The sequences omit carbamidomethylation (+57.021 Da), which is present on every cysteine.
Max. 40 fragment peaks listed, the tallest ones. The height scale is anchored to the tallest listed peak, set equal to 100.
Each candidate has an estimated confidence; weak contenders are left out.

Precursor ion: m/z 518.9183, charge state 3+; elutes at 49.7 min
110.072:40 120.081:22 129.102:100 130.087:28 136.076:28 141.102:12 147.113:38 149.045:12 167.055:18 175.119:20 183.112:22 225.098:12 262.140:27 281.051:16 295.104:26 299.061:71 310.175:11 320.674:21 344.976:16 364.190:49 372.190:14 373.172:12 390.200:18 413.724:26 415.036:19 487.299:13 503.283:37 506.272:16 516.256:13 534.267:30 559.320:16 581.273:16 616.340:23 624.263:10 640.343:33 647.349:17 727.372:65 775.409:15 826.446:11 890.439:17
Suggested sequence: (+27.99)-EHLTDEDKLNNAK [very low, 35%]
Precursor neutral mass: 1553.733 Da
Labelled peaks: y1 at 147.11 | y5 at 559.32 | b2 at 295.10 | b5 at 624.26 | y1-18 at 129.10 | y1-17 at 130.09 | immonium H at 110.07

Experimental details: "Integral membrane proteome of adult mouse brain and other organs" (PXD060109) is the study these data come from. Sample organism: Mus musculus. Sample details: genotype: wild type; material: kidney; extract: integral membrane fraction (carbonate-extracted); time: adult. Enzymatic digestion was performed using trypsin.